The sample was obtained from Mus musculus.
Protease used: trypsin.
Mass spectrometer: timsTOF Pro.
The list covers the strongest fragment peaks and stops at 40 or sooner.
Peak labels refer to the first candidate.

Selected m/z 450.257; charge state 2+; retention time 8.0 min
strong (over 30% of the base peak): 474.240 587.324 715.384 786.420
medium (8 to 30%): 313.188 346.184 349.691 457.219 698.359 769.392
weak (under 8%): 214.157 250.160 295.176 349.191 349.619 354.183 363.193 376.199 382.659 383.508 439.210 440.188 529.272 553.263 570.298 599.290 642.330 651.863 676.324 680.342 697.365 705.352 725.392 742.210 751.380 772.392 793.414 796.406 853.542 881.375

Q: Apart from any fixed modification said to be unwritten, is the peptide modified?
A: The answer is no.

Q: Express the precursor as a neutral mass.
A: 898.499 Da. Working: subtract the proton mass 1.00728 from the m/z, then multiply by 2.

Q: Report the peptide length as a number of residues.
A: Residue count: 8.

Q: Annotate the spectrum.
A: y3 (346.184), y4 (474.240), y5 (587.324), y6 (715.384), y7 (786.420), b3 (313.188), b7 (725.392), y4-17 (457.219), y5-17 (570.298), y6-17 (698.359), y7-17 (769.392), b3-18 (295.176)

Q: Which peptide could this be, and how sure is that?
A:
* IAQLQNGR	very high

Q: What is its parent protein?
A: Transmembrane protein 132B (Tmem132b, F7BAB2), residues 616 to 623.

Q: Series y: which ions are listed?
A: y3, y4, y5, y6 and y7.